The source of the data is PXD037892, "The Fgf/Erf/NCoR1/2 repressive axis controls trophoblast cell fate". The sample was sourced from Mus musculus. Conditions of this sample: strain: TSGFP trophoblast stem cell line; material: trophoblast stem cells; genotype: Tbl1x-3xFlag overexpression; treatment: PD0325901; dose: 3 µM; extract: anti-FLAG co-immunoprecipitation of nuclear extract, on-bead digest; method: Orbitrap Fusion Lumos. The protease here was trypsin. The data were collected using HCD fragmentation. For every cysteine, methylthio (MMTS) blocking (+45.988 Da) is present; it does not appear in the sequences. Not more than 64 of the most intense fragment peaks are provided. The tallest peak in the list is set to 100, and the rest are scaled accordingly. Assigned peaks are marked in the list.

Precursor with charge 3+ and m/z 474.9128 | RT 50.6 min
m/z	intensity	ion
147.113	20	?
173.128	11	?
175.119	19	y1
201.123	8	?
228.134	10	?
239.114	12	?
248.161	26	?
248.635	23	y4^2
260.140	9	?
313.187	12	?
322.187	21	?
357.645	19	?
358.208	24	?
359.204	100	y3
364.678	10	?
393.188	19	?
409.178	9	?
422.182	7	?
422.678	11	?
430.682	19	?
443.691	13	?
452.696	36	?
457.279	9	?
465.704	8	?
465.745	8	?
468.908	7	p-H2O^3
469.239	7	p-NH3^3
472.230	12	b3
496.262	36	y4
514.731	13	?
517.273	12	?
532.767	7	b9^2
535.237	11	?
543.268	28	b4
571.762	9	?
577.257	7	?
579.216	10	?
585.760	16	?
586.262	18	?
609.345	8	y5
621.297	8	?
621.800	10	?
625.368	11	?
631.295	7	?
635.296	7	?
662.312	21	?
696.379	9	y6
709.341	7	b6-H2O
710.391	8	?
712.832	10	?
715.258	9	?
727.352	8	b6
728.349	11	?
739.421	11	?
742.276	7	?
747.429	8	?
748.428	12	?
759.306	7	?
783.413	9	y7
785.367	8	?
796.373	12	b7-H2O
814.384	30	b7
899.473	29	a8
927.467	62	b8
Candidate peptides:
1) RWEAPSSLHPSR (confidence 99%)
Calculated mass: 1421.7164 Da; Precursor mass error: +0.1 ppm; Intensity explained: 42%; Species: Mus musculus; Order not fixed by the main ion series: R1-E3, P10-S11